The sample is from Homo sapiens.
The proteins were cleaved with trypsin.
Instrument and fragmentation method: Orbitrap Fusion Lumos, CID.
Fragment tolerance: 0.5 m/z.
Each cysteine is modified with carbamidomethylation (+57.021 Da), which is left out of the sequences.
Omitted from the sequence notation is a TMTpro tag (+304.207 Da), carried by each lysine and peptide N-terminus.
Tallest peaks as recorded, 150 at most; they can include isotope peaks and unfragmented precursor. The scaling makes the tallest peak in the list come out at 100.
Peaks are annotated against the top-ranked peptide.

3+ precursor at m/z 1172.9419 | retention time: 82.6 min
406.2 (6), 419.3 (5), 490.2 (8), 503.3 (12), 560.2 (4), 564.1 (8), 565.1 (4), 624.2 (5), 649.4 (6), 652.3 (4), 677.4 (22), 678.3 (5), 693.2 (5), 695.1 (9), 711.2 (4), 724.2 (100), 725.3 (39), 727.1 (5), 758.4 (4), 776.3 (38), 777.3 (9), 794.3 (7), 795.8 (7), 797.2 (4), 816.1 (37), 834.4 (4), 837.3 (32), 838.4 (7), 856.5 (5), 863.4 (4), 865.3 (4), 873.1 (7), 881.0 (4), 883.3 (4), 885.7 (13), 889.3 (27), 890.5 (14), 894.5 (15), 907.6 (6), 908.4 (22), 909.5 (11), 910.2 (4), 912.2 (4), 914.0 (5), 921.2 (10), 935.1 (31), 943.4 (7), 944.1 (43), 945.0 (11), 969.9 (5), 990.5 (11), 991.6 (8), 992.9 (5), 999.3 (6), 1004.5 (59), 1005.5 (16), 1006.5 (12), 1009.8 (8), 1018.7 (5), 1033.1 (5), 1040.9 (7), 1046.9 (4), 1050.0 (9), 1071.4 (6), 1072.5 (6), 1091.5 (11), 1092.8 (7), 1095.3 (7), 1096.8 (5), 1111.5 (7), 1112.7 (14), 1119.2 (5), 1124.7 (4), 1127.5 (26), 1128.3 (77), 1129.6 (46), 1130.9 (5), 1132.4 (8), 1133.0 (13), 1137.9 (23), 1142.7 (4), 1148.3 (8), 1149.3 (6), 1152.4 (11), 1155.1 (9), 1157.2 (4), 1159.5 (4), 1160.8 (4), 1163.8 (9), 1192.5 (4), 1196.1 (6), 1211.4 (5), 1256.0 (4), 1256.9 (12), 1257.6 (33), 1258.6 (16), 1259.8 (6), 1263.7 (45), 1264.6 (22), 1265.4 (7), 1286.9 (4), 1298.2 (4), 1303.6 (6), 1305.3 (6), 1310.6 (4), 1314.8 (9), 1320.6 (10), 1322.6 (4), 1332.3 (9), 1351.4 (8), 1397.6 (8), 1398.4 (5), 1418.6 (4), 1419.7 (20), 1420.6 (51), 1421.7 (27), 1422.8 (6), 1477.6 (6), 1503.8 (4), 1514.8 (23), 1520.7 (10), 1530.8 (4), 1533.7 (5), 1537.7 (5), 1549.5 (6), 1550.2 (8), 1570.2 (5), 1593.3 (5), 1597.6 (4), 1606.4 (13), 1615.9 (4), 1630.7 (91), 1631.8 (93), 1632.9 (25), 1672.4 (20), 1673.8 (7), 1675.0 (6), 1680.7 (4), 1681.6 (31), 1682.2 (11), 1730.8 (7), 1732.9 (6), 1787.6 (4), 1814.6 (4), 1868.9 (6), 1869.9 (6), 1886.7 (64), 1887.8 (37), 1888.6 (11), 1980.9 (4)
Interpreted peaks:
* 490.2 = y4
* 724.2 = y6
* 837.3 = y7
* 908.4 = y8
* 1071.4 = y9
* 1128.3 = y10
* 1257.6 = y11
* 1420.6 = y12
* 1533.7 = y13
* 1630.7 = y14
* 816.1 = y14^2
* 865.3 = y15^2
* 1127.5 = y20^2
* 1256.9 = y23^2
* 1314.8 = y24^2
* 406.2 = b1
* 564.1 = b3
* 677.4 = b4
* 776.3 = b5
* 889.3 = b6
* 1004.5 = b7
* 1091.5 = b8
* 1148.3 = b9
* 1263.7 = b10
* 1320.6 = b11
* 1419.7 = b12
* 1520.7 = b13
* 1673.8 = b14
* 894.5 = b15^2
* 1886.7 = b16
* 944.1 = b16^2
* 1397.6 = b24^2
* 1606.4 = b28^2
* 1111.5 = y10-NH3
* 935.1 = b16-H2O^2
* 565.1 = b3 iso1
* 678.3 = b4 iso1
* 725.3 = y6 iso1
* 777.3 = b5 iso1
* 838.4 = y7 iso1
* 909.5 = y8 iso1
* 1005.5 = b7 iso1
* 1149.3 = b9 iso1
* 1258.6 = y11 iso1
* 1264.6 = b10 iso1
* 1421.7 = y12 iso1
* 1631.8 = y14 iso1
* 1887.8 = b16 iso1
Peptide call: TTGIVLDSGDGVTH[+15.9949]NVPIYEGYALPHAIMR, fairly high
Modified residues: oxidation on H14; Formula: C150[13C]7H247N39[15N]2O48S; Mass error: -0.1 ppm; Matched intensity: 62%; Backbone bonds with an ion: 25 of 29; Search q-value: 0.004; Stretches of unproven order: T2-G3, P25-H26, A27-I28, M29-R30